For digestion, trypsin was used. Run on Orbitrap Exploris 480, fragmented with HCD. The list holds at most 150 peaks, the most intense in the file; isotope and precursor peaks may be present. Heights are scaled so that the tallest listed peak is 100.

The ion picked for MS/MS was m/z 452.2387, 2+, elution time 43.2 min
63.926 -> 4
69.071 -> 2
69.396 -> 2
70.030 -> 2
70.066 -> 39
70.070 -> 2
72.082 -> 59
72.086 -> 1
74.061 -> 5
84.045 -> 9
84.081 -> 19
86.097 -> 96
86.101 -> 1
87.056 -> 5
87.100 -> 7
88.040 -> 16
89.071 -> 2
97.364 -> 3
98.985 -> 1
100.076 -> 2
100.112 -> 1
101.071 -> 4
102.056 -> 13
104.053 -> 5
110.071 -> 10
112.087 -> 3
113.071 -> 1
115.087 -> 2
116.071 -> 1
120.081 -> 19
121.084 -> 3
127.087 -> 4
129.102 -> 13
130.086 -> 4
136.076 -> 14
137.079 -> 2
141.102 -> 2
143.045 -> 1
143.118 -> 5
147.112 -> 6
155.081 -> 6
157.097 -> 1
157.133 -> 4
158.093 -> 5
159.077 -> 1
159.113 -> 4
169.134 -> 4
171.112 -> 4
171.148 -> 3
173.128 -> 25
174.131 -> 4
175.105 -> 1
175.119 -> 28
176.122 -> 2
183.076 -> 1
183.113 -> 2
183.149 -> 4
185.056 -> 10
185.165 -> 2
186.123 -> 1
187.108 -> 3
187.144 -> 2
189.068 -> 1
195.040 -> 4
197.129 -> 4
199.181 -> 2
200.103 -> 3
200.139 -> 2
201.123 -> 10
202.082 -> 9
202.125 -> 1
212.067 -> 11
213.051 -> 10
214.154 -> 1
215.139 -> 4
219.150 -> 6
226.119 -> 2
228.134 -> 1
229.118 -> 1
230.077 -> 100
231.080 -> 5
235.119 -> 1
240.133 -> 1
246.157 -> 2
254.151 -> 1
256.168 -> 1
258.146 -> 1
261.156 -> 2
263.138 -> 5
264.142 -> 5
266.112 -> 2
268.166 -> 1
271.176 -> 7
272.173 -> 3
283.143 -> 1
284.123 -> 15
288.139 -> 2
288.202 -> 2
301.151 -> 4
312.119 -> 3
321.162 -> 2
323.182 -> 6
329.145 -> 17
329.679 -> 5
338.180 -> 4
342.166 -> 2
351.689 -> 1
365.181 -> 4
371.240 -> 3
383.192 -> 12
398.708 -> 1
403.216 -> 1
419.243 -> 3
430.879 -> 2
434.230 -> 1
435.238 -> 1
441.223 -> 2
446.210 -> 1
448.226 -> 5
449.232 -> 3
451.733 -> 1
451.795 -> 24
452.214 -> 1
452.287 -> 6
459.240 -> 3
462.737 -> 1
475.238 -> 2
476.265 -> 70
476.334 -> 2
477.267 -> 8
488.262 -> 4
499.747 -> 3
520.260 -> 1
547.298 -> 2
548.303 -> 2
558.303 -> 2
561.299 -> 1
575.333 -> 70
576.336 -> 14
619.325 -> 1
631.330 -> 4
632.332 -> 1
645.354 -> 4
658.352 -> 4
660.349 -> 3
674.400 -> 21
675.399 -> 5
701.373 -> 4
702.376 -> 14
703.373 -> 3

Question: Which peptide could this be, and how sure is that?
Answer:
- DNVVGMLR (99%)

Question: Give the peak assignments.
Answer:
ion	m/z
y1	175.12
y2	288.20
y3	419.24
y4	476.27
y5	575.33
y6	674.40
b2	230.08
b3	329.15
y1-NH3	158.09
y2-NH3	271.18
y4-NH3	459.24
y5-NH3	558.30
b2-H2O	212.07
b2-NH3	213.05
b3-NH3	312.12
a1	88.04
a2	202.08
a3	301.15
internal VG-CO	129.10
internal VG	157.10
internal GM	189.07
internal VVG	256.17
internal VGM	288.14
imm V	72.08
imm L/I	86.10
imm N	87.06
imm M	104.05
imm R-NH3	112.09
imm L/I M+1	87.10
y1 M+1	176.12
b2 M+1	231.08
y4 M+1	477.27
y5 M+1	576.34
y6 M+1	675.40